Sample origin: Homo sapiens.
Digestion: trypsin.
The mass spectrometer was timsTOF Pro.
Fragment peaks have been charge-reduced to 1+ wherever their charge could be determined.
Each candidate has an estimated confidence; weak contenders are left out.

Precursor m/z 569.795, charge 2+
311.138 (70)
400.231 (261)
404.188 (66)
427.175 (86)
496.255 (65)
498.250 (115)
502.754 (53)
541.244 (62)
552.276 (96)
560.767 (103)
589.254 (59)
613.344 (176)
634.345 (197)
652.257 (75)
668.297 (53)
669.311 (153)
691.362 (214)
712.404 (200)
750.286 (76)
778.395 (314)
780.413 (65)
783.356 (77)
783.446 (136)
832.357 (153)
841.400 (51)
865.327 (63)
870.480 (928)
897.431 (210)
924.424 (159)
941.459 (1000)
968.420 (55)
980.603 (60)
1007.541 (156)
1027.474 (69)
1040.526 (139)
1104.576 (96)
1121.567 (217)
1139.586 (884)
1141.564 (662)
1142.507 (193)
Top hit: MHSAVGQGVPR
Probability correct: 0.99
Mods: none
Calculated mass: 1137.5713 Da
Explained intensity: 21%
Backbone bonds with an ion: 5 of 10
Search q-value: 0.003
Source protein: TBC1 domain family member 1 (TBC1D1, Q86TI0)
Measured neutral mass: 1137.575 Da
Residues the ladder does not order: G6-R11
Peak annotations:
  427.175 b4
  613.344 y6
  712.404 y7
  783.446 y8
  870.480 y9
  1007.541 y10